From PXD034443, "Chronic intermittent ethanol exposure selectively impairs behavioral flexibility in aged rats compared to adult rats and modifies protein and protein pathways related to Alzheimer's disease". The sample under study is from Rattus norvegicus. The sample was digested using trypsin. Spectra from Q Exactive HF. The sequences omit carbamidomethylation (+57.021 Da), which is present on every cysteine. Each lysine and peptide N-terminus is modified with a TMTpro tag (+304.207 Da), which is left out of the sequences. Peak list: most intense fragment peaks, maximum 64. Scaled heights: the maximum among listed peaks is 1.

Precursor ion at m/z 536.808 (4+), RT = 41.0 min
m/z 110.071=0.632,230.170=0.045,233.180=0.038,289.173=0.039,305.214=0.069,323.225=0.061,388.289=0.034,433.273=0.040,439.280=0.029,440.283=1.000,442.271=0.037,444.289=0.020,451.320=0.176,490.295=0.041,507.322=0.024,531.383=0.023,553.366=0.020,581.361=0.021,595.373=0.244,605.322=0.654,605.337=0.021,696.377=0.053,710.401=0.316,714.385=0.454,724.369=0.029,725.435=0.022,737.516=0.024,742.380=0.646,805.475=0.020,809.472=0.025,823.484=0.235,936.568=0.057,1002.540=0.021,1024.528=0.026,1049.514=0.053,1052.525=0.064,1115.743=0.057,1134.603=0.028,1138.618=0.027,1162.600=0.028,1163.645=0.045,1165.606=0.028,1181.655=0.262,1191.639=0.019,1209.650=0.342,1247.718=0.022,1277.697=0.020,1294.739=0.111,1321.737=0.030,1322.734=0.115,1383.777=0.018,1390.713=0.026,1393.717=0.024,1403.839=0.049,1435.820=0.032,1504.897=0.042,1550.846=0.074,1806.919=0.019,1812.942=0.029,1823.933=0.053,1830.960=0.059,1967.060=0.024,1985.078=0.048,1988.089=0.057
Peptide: DSFSQLINLLEEK
Conf.: 0.90
Modified residues: only the fixed ones; Share of listed intensity explained: 17%; Backbone bonds with an ion: 5 of 12; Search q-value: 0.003; Observed mass: 2143.203 Da; Residues the ladder does not order: D1-S4, Q5-N8
What each peak is: 305.214 -> whole tag, 451.320 -> y1, 1181.655 -> a8, 1191.639 -> b8-H2O, 1209.650 -> b8, 1294.739 -> a9, 1322.734 -> b9, 1403.839 -> y9, 1435.820 -> b10